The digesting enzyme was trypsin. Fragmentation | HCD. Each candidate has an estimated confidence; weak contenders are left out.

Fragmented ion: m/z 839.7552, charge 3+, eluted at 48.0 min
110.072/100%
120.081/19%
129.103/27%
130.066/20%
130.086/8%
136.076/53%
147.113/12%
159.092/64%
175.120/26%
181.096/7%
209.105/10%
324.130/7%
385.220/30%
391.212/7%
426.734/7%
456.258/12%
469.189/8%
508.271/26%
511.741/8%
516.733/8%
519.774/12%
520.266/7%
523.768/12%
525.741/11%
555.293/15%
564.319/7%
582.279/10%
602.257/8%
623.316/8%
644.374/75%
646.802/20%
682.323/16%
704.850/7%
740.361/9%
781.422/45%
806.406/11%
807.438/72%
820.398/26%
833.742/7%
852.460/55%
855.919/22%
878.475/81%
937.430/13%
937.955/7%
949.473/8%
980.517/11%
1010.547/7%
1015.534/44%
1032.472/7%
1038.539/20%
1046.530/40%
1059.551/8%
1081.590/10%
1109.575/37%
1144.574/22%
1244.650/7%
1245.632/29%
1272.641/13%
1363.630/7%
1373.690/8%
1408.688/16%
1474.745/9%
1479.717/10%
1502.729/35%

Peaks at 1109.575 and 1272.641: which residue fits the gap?
Gap of 163.066 observed, consistent with residue mass 163.063 for tyrosine (Y).

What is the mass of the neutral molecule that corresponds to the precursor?
In daltons, 2516.244, from (m/z − 1.00728) × 3.

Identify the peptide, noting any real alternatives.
{"RLDAPLDAWAYTEHAYPTTVAR": "secure, 99%"}

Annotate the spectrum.
110.072 (imm. H), 136.076 (imm. Y), 159.092 (imm. W), 175.120 (y1+), 209.105 (internal HA), 385.220 (b3+), 391.212 (b7++), 426.734 (b8++), 456.258 (b4+), 508.271 (y9++), 519.774 (b9++), 555.293 (b10++), 623.316 (y11++), 644.374 (y6+), 704.850 (y12++), 740.361 (y13++), 781.422 (b7+), 807.438 (y7+), 820.398 (b14++), 852.460 (b8+), 855.919 (b15++), 878.475 (y8+), 1010.547 (a9+), 1015.534 (y9+), 1038.539 (b9+), 1109.575 (b10+), 1144.574 (y10+), 1244.650 (a11+), 1245.632 (y11+), 1272.641 (b11+), 1373.690 (b12+), 1408.688 (y12+), 1474.745 (a13+), 1479.717 (y13+), 1502.729 (b13+)